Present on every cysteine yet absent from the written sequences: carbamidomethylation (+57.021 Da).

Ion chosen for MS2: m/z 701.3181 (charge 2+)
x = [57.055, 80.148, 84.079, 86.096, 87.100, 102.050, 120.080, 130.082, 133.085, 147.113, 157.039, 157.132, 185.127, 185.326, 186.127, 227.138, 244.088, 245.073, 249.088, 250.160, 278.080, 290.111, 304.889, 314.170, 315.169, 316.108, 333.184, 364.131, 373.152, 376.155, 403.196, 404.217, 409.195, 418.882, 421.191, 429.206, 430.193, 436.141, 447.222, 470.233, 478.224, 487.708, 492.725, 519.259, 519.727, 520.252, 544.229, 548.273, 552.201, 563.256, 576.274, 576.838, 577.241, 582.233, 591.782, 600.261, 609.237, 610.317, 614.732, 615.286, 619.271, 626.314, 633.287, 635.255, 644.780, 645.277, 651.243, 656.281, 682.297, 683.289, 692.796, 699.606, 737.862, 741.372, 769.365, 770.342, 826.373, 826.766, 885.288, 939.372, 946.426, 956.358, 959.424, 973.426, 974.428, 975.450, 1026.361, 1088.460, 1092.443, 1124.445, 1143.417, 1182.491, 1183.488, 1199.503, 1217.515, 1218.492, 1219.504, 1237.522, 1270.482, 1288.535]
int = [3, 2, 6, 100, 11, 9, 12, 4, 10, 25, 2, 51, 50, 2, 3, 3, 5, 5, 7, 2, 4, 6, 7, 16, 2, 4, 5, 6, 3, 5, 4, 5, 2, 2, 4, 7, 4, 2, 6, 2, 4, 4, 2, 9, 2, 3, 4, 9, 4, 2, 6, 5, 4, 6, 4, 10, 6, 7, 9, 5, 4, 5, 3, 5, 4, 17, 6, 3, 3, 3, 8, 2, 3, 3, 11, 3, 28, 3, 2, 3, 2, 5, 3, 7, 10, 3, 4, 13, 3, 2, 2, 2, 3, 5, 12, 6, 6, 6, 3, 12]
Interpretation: IAEDFGSYDAWK
Confidence in the match: almost certain
Mods: none
Molecular formula: C65H88N14O21
Calculated mass: 1400.6248 Da
Mass error: -2.3 ppm
Backbone bonds with an ion: 8 of 11
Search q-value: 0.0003
Order not fixed by the main ion series: S7-Y8, D9-W11
Identified fragments: L/I immonium 86.096, L/I immonium M+1 87.100, F immonium 120.080, y1 147.113, a2 157.132, b2 185.127, b3 314.170, int DAW 373.152, b4 429.206, y8-H2O²⁺ 478.224, y4 519.259, a5 548.273, b5 576.274, y10-H2O²⁺ 600.261, b6-H2O 615.286, b6 633.287, y11²⁺ 644.780, p-NH3²⁺ 692.796, y6 769.365, y7 826.373, y8 973.426, y9 1088.460, y10-H2O 1199.503, y10 1217.515, b11-H2O 1237.522, y11 1288.535

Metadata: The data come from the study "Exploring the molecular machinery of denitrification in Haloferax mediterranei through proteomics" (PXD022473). The biological source of the sample is Haloferax mediterranei ATCC 33500. Experimental condition: strain: R-4 (ATCC 33500); material: membrane fraction (detergent micelles); genotype: wild type; treatment: anaerobic with 50 mM nitrate (denitrifying); time: 6 days anaerobic incubation; medium: 20% salt water with 0.5% yeast extract; extract: Triton X-100 solubilised membrane proteins; method: reversed-phase peptide LC, positive ESI QTOF, Auto MS/MS. The proteins had been digested by trypsin. Fragmentation was done with CID.